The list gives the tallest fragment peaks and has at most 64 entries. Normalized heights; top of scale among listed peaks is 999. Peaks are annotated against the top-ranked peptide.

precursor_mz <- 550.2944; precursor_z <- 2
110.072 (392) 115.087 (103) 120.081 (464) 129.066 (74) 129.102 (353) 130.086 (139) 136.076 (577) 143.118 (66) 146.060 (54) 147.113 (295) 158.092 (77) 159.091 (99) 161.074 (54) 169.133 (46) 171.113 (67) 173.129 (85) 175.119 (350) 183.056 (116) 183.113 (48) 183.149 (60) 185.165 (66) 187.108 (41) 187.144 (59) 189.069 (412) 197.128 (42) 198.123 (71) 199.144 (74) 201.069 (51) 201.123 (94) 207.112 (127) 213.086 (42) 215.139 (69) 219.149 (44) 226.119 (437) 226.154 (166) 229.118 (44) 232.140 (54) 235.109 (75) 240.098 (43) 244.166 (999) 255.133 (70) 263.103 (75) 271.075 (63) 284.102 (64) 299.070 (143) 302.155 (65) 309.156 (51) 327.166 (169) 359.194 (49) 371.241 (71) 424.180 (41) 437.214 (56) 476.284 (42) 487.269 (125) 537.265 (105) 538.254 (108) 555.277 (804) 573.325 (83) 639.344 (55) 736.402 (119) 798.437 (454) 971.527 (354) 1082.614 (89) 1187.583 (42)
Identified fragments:
y1	147.113
y2	244.166
y3	359.194
y5	573.325
y7	798.437
b2	189.069
b3	302.155
y1-H2O	129.102
y1-NH3	130.086
y2-H2O	226.154
a2	161.074
internal PQT-H2O	309.156
internal PQT	327.166
internal PQTLD	555.277
Ranking:
1. MGIPQTLDPK (prob. 99%)
Modified residues: none | Calculated mass: 1098.5743 Da | Precursor error: -0.1 ppm | Intensity explained: 42% | Bond coverage: 6 of 9 | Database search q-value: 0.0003 | Precursor neutral mass: 1098.574 Da

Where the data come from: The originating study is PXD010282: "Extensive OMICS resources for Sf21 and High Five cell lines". Species listed for the study: Spodoptera frugiperda and Trichoplusia ni. Digestion was done with trypsin. Note that fragments of known charge are reported as if singly charged.